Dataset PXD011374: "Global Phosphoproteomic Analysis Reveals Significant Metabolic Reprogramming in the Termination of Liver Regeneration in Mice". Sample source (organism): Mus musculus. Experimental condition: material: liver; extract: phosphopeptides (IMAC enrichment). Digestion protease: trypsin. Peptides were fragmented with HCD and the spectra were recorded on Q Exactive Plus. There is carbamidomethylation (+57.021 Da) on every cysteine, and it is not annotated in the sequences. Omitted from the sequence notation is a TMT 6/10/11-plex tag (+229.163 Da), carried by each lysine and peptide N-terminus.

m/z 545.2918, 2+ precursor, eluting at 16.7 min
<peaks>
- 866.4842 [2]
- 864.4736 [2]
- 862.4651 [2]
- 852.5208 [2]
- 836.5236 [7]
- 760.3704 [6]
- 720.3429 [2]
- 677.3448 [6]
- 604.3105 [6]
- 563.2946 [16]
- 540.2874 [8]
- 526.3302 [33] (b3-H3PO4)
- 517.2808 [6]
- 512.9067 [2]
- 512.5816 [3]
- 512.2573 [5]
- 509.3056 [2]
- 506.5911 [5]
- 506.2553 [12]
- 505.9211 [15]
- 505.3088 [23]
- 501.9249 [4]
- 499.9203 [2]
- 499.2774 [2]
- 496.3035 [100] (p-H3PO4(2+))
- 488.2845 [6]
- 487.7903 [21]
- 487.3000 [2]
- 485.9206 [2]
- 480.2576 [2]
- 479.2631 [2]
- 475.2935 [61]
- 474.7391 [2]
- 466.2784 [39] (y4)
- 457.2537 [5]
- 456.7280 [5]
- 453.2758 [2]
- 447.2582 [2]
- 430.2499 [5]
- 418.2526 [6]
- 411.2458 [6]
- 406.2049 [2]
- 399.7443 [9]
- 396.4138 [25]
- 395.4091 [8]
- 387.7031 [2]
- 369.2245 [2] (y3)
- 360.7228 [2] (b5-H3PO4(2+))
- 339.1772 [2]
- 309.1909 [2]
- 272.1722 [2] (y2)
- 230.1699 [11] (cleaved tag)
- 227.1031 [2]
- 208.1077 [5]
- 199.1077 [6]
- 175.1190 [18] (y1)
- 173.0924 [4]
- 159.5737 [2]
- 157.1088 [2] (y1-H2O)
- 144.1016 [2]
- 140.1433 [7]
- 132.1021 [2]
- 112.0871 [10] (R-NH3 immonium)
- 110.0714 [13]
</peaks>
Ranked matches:
  GRT[Phospho]PPPR, highly likely, 95%
Formula: C41[13C]4H78N14[15N]O14P; Precursor mass error: -0.4 ppm; Share of listed intensity explained: 38%; Cleavages seen: 4 of 6; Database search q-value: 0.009; Observed mass: 1088.569 Da; Residues whose order the peaks leave open: G1-T3